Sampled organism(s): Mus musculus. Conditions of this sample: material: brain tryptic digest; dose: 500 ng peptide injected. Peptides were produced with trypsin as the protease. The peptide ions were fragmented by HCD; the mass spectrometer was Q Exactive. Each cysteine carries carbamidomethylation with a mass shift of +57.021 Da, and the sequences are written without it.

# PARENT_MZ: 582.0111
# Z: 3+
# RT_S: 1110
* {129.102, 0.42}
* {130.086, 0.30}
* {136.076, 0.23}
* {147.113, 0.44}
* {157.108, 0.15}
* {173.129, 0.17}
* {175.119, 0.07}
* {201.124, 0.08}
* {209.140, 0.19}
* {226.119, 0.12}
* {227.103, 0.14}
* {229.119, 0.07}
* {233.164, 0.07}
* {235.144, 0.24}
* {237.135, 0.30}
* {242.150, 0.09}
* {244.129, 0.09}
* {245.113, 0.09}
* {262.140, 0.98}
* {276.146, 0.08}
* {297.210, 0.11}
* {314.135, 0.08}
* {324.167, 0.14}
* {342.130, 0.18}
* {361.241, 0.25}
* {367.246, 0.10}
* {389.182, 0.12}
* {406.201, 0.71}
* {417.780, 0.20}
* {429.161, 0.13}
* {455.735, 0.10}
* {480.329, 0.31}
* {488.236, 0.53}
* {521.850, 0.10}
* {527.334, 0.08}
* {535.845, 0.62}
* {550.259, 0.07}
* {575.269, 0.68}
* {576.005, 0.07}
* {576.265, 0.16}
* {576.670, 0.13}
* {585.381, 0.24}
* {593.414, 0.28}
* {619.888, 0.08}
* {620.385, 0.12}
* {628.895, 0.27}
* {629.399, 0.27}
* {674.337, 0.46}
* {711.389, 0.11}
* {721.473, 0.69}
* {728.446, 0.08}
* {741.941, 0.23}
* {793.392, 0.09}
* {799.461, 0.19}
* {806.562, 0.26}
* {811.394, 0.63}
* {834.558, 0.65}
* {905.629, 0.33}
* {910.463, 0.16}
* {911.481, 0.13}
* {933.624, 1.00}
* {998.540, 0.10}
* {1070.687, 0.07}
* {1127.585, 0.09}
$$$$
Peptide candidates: {"RPLILQLVHVSPEDK": "very strong"}
Chemical formula: C79H134N22O22; Monoisotopic mass: 1743.0043 Da; Precursor mass error: +4.1 ppm; Explained intensity: 84%; Taxon: Mus musculus; Neutral mass: 1743.011 Da; Order taken from the database: R1-L3, P12-E13
Peaks accounted for: y1-H2O = 129.102 | y1-NH3 = 130.086 | y1 = 147.113 | b3-H2O++ = 175.119 | internal PE = 227.103 | b2-NH3 = 237.135 | internal LQ = 242.150 | y2-H2O = 244.129 | y2-NH3 = 245.113 | y2 = 262.140 | b5++ = 297.210 | internal SPE = 314.135 | internal HVS = 324.167 | internal PED = 342.130 | b6++ = 361.241 | b3 = 367.246 | y7++ = 406.201 | b7++ = 417.780 | internal SPED = 429.161 | y8++ = 455.735 | b4 = 480.329 | y4 = 488.236 | b9-NH3++ = 527.334 | b9++ = 535.845 | y5 = 575.269 | parent-H2O+++ = 576.005 | b10++ = 585.381 | b5 = 593.414 | b11-H2O++ = 619.888 | b11-NH3++ = 620.385 | b11++ = 628.895 | b11++ M+1 = 629.399 | y6 = 674.337 | b6 = 721.473 | b13++ = 741.941 | y7-H2O = 793.392 | b14++ = 799.461 | a7 = 806.562 | y7 = 811.394 | b7 = 834.558 | a8 = 905.629 | y8 = 910.463 | b8 = 933.624 | b9 = 1070.687